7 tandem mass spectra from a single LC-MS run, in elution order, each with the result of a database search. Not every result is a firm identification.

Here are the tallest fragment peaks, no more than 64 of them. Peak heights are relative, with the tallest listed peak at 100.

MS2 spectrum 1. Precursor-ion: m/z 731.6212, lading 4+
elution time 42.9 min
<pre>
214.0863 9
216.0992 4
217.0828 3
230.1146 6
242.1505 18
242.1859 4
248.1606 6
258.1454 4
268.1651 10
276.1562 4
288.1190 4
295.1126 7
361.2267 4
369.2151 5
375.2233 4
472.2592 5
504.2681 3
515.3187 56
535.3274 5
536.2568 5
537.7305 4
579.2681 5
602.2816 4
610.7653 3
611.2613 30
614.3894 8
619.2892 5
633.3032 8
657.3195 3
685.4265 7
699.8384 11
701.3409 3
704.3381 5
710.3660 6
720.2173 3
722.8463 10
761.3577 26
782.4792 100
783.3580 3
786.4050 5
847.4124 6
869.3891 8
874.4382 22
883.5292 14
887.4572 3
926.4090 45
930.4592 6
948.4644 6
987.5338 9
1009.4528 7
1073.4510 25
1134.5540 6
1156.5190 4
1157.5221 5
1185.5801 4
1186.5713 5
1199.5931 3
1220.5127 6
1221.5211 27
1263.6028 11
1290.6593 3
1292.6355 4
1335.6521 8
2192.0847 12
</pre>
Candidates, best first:
1. IKTDSSSQTTTAATMTADTQTPAVPAVTK [90%]
Mods: none
Formula: C121H207N33O48S
Explained intensity: 37%
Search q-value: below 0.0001
From protein: Deoxyuridine 5'-triphosphate nucleotidohydrolase (SMACR_04883, A0A8S8ZXY1)
Assignments:
242.1859,b2
248.1606,y2
268.1651,internal PAV
288.1190,internal TAD
369.2151,internal TPAV
515.3187,y5
535.3274,internal PAVPAV
614.3894,y6
685.4265,y7
701.3409,b7-H2O
782.4792,y8
847.4124,b8
883.5292,y9
887.4572,y18++
930.4592,b9-H2O
948.4644,b9
1292.6355,b13
Further peaks fit a co-eluting peptide: AGIFM[Oxidation]GSYDEVEK/2 at m/z 731.33, with b3 242.1505, y2 276.1562, y3 375.2233, y4 504.2681, b5 536.2568, y7 869.3891, y8 926.4090, y9 1073.4510, y10 1220.5127

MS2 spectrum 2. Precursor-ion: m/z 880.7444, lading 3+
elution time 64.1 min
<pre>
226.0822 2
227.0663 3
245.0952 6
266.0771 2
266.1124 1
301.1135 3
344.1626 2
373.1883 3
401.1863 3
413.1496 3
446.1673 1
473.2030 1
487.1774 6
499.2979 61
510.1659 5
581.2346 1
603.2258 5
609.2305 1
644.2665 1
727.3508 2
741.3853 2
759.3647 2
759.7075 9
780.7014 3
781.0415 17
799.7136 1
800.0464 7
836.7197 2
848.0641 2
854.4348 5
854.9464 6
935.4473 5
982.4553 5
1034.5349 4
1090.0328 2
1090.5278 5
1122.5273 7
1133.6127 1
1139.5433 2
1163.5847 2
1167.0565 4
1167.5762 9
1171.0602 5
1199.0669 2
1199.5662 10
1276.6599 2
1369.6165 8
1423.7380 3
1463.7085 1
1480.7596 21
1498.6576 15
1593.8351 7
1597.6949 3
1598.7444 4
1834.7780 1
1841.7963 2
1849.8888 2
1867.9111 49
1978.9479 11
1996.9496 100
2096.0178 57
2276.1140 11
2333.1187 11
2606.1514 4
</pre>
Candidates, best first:
1. DQGPM[Oxidation]VEC[Carbamidomethyl]NIGFIETYRDPAGVR [99%]
Mods: oxidation on M5 and carbamidomethylation on C8
Formula: C112H174N32O38S2
Explained intensity: 68%
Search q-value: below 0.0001
From protein: Dipeptidyl peptidase 3 (SMACR_04358, A0A8S9A2N1)
Assignments:
226.0822,b2-H2O
227.0663,b2-NH3
245.0952,internal PM[Oxidation]
301.1135,b3
344.1626,internal PM[Oxidation]V
401.1863,internal GPM[Oxidation]V
473.2030,internal PM[Oxidation]VE
499.2979,y5
644.2665,b6
780.7014,y20+++
799.7136,y21+++
854.4348,y15++
1034.5349,y9
1163.5847,y10
1199.0669,y21++
1276.6599,y11
1423.7380,y12
1480.7596,y13
1593.8351,y14
1849.8888,y16-H2O
1867.9111,y16
1978.9479,y17-H2O
1996.9496,y17
2096.0178,y18
2276.1140,y20-CH4SO
2333.1187,y21-CH4SO

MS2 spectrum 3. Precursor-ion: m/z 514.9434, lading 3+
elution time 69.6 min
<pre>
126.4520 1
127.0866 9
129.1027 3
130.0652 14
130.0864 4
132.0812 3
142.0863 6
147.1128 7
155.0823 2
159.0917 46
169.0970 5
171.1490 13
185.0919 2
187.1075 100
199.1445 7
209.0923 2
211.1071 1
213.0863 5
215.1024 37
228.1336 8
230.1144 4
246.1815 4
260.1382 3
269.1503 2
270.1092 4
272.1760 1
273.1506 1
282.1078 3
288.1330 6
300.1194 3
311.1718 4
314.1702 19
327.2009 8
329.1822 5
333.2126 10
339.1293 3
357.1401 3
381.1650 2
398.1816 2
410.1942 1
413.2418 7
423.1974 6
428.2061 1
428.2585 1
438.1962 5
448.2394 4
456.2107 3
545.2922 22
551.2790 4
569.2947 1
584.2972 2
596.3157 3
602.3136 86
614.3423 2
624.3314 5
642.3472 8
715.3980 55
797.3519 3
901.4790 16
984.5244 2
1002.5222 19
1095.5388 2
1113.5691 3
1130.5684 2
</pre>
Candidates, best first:
1. DVVVQTWLGPDSVK [99%]
Mods: none
Formula: C70H111N17O22
Explained intensity: 87%
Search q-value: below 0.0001
From protein: Beta-hexosaminidase (SMACR_04610, A0A8S9A4X4)
Assignments:
127.0866,internal GP-CO
129.1027,y1-H2O
130.0864,y1-NH3
147.1128,y1
155.0823,internal GP
159.0917,imm W
171.1490,internal VV-CO
185.0919,internal PD-CO
187.1075,a2
199.1445,internal VV
213.0863,internal PD
215.1024,b2
228.1336,internal VQ
230.1144,internal QT
246.1815,y2
260.1382,internal TW-CO
270.1092,internal GPD
273.1506,y5++
282.1078,internal PDS-H2O
288.1330,internal TW
300.1194,internal PDS
311.1718,internal VQT-H2O
314.1702,b3
327.2009,internal VVQ
329.1822,internal VQT
333.2126,y3
357.1401,internal GPDS
413.2418,b4
448.2394,y4
545.2922,y5
584.2972,y6-H2O
602.3136,y6
624.3314,b6-H2O
642.3472,b6
715.3980,y7
901.4790,y8
984.5244,y9-H2O
1002.5222,y9
1113.5691,y10-NH3

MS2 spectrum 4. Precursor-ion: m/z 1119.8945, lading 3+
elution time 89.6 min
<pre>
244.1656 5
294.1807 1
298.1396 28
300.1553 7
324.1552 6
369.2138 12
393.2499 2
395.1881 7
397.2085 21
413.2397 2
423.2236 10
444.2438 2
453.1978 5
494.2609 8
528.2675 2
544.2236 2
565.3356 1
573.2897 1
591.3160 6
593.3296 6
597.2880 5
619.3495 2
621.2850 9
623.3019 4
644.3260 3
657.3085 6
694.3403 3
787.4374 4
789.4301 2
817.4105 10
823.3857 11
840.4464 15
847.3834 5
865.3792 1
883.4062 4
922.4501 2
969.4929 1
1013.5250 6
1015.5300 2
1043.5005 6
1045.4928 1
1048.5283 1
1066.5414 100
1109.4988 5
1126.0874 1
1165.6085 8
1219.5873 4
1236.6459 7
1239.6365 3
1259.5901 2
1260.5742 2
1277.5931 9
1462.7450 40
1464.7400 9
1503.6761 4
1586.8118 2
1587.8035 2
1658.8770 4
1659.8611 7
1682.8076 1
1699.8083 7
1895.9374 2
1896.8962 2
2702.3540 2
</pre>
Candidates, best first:
1. DLALDEPEPEPAPEPVPVPEAVPEPVAEAEPK [99%]
Mods: none
Formula: C151H233N33O53
Explained intensity: 76%
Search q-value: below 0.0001
From protein: SEC7 domain-containing protein (SMACR_03809, A0A8S9A345)
Assignments:
244.1656,y2
294.1807,internal PVP
298.1396,internal EPA
300.1553,b3
324.1552,internal PEP
393.2499,internal PVPV
397.2085,internal VPEA
413.2397,b4
423.2236,internal PEPV
444.2438,y4
453.1978,internal EPEP
494.2609,internal PVPEA
528.2675,b5
573.2897,y5
591.3160,internal PAPEPV
593.3296,internal PVPEAV
597.2880,internal PVAEAE
619.3495,internal PEPVPV
621.2850,internal PEPEPA
623.3019,internal PEAVPE
644.3260,y6
657.3085,b6
840.4464,y8
883.4062,b8
969.4929,y9
1048.5283,y10-H2O
1066.5414,y10
1109.4988,b10
1165.6085,y11
1236.6459,y12
1259.5901,b12-H2O
1277.5931,b12
1462.7450,y14
1503.6761,b14
1658.8770,y16
1699.8083,b16
1895.9374,b18

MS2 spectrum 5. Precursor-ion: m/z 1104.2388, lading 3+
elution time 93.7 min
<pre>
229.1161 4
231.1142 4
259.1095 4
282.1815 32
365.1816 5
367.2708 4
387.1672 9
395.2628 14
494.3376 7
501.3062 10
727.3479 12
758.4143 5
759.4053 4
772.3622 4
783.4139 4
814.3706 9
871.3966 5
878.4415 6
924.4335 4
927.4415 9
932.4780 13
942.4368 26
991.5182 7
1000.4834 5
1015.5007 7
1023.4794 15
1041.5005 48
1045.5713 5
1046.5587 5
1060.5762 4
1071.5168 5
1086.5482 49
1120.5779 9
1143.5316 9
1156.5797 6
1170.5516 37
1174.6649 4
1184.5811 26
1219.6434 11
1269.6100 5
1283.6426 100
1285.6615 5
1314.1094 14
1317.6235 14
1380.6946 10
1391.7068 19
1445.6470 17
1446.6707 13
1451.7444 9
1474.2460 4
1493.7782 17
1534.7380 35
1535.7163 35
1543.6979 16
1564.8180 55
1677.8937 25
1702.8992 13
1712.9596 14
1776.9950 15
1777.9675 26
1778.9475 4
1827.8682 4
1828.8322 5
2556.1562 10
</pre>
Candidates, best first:
1. IFGPEM[Oxidation]HVSGIVPLALVPGKWEESGAVEFQA [90%]
Mods: oxidation on M6
Formula: C153H232N36O44S
Explained intensity: 40%
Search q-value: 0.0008
From protein: ATP citrate synthase (acl2, A0A8S8ZNP2)
Assignments:
282.1815,internal PLA
365.1816,y3
395.2628,internal PLAL
927.4415,b8
1120.5779,b11-CH4SO
1156.5797,a11
1184.5811,b11
1219.6434,b12-CH4SO
1283.6426,b12
1380.6946,b13
1493.7782,b14
1534.7380,y14
1564.8180,b15
1677.8937,b16
1776.9950,b17

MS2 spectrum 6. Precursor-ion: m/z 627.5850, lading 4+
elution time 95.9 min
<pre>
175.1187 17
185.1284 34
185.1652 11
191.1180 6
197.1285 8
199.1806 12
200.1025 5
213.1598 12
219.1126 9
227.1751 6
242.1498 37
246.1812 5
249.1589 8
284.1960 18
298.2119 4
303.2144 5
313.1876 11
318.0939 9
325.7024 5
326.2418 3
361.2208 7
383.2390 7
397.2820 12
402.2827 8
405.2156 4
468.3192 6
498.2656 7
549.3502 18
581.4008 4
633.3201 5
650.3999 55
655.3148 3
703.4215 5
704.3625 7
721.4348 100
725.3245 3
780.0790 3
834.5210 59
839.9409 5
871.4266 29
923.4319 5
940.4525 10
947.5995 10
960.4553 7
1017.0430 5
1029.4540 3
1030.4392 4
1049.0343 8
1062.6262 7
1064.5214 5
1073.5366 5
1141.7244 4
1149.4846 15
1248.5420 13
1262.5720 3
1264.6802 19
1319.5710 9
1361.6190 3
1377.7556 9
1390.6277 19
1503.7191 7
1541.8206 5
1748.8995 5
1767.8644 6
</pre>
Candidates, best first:
1. AVAAVSM[Oxidation]LAHYLSDDLLATFVKR [90%]
Mods: oxidation on M7
Formula: C113H183N29O33S
Explained intensity: 58%
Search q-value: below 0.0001
From protein: TATA-binding protein interacting (TIP20) domain-containing protein (SMACR_07972, A0A8S8ZMD9)
Assignments:
175.1187,y1
185.1284,internal LA
199.1806,internal LL-CO
227.1751,internal LL
242.1498,b3
298.2119,internal LLA
303.2144,y2
313.1876,b4
318.0939,internal SDD
325.7024,y5++
361.2208,y6++
402.2827,y3
549.3502,y4
650.3999,y5
703.4215,y6-H2O
721.4348,y6
834.5210,y7
947.5995,y8
1062.6262,y9
1264.6802,y11
1377.7556,y12

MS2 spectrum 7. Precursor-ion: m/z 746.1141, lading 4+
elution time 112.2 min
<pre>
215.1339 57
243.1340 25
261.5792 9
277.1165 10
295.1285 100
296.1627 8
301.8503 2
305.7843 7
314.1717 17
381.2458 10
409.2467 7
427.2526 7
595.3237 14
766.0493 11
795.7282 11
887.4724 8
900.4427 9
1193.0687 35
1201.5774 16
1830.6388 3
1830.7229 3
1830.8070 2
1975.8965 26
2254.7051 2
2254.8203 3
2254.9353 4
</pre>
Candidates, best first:
1. EIALWFKPEELNQWNHHSAAWVFE [60%]
Assignments:
243.1340,b2
277.1165,y2-H2O
295.1285,y2
296.1627,b3-H2O
314.1717,b3
409.2467,b4-H2O
427.2526,b4
595.3237,b5-H2O
1193.0687,b20-NH3++
1201.5774,b20++

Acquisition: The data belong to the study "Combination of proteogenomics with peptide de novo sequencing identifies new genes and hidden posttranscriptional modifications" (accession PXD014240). Origin (species): Sordaria macrospora. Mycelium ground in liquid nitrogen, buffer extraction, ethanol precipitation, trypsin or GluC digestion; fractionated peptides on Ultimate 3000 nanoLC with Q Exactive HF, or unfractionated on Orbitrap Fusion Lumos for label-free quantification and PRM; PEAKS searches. The sample: strain: R19027 (wild type); genotype: wild type; genome: PRJNA391581; material: mycelium; time: 7 days; medium: BMM liquid medium; method: trypsin digestion, pH 8. The protease used was trypsin.